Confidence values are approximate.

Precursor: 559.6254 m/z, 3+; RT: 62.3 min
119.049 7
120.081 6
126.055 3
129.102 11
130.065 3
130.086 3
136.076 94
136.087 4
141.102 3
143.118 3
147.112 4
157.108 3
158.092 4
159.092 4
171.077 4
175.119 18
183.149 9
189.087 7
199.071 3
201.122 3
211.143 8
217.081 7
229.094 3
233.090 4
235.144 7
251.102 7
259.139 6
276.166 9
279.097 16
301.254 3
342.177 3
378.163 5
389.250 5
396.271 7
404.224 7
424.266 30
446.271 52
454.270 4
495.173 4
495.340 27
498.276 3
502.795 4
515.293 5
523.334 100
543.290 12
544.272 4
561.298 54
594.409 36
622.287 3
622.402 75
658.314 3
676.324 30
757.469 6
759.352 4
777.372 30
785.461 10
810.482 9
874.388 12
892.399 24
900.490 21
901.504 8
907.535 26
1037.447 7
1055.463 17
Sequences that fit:
* RGPLVVYDTDN[+0.9840]GITR (confident)
Calculated monoisotopic mass: 1675.8529 Da
Precursor error: +0.8 ppm
Backbone bonds with an ion: 11 of 14
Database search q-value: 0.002
Observed mass: 1675.854 Da
Residues whose order the peaks leave open: R1-L4
Interpreted peaks:
Imm-Y	136.076
y1-H2O	157.108
y1-NH3	158.092
y1	175.119
PL-CO internal	183.149
DT-CO internal	189.087
DT-H2O internal	199.071
PL internal	211.143
DT internal	217.081
YD-CO internal	251.102
y2-NH3	259.139
y2	276.166
YD internal	279.097
VYD internal	378.163
y3	389.250
a4	396.271
b4	424.266
y4	446.271
YDTD internal	495.173
a5	495.340
b5	523.334
y5-H2O	543.290
y5-NH3	544.272
y5	561.298
a6	594.409
b6	622.402
y6-H2O	658.314
y6	676.324
a7	757.469
y7	777.372
b7	785.461
y8-H2O	874.388
y8	892.399
b8	900.490
y9-H2O	1037.447
y9	1055.463

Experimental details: Recorded for this sample: method: Q Exactive HF. Peptides were produced with trypsin as the protease. Fragmentation = HCD.